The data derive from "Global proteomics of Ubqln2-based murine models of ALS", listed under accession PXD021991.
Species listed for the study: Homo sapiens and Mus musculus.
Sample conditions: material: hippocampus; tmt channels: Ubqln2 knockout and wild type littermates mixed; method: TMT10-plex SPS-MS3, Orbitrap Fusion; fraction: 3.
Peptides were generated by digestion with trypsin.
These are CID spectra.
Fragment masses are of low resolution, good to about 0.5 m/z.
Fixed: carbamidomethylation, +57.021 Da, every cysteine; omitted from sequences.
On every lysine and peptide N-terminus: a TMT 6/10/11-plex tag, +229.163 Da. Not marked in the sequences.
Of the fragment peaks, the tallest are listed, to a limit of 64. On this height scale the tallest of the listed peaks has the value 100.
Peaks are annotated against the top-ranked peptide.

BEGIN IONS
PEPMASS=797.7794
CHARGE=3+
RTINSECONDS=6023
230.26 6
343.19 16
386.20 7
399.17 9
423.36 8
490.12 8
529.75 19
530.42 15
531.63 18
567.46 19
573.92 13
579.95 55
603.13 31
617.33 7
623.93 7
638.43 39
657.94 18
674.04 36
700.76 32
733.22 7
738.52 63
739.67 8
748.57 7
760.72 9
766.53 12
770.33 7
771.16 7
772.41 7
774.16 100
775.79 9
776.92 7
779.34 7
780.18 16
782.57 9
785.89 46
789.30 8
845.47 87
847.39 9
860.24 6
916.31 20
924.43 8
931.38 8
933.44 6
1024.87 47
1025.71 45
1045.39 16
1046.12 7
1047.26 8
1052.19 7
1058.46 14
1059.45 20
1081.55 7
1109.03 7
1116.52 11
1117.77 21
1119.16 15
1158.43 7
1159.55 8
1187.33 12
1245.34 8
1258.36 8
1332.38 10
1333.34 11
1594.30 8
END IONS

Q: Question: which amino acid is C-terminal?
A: R (arginine).

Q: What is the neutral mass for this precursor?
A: 2390.316 Da, i.e. (m/z − 1.00728) × 3.

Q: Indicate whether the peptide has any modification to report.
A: None.

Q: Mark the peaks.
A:
343.19,b1
399.17,b3++
531.63,b6++
567.46,b7++
603.13,b8++
638.43,b9++
674.04,b10++
700.76,y16++
738.52,b11++
774.16,b12++
845.47,y9
916.31,y10
1024.87,y20++
1045.39,y11
1109.03,b20++
1116.52,y12
1187.33,y13
1258.36,y14

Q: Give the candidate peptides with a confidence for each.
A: LPKPPAAAAAEAPGAGAGMER
Estimated confidence: 99%

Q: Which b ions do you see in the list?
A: b1, b3, b6, b7, b8, b9, b10, b11, b12 and b20.